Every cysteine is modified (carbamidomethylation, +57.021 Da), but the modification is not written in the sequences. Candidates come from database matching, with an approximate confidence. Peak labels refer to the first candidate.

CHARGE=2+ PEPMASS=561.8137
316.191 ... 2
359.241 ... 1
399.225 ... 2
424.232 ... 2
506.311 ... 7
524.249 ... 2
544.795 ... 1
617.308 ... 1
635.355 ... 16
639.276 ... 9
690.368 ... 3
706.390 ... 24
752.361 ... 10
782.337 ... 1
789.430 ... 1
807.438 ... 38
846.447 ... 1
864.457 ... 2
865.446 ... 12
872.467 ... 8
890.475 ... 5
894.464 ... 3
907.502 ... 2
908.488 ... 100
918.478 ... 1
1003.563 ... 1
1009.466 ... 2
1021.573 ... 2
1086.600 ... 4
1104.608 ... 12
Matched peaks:
* 359.24 = y3 +ALR
* 506.31 = y4 +F
* 635.36 = y5 +Q[+0.9840]
* 706.39 = y6 +A
* 807.44 = y7 +T
* 908.49 = y8 +T
* 1021.57 = y9 +I
* 316.19 = b3 +TIT
* 617.31 = b6 +TAQ[+0.9840]
* 789.43 = y7-H2O
* 890.48 = y8-H2O
* 1003.56 = y9-H2O
* 399.23 = b4-H2O
Ranking:
#1 TITTAQ[+0.9840]FALR (0.99)
PTMs: deamidation on Q6
Elemental formula: C50H83N13O16
Monoisotopic mass: 1121.6081 Da
Bond coverage: 7 of 9
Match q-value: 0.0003
Neutral mass: 1121.613 Da

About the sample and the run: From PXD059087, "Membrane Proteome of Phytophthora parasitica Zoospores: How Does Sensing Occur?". The sample comes from Phytophthora nicotianae. Sample details: material: zoospore flagella membrane fraction; time: zoospore stage; medium: V8 liquid medium, then 2% water agar for 7 days, zoospores released in water; extract: membrane-enriched (Mem-PER), SDS-PAGE gel band in-gel tryptic digest. Digest: trypsin. The instrument used was timsTOF Pro.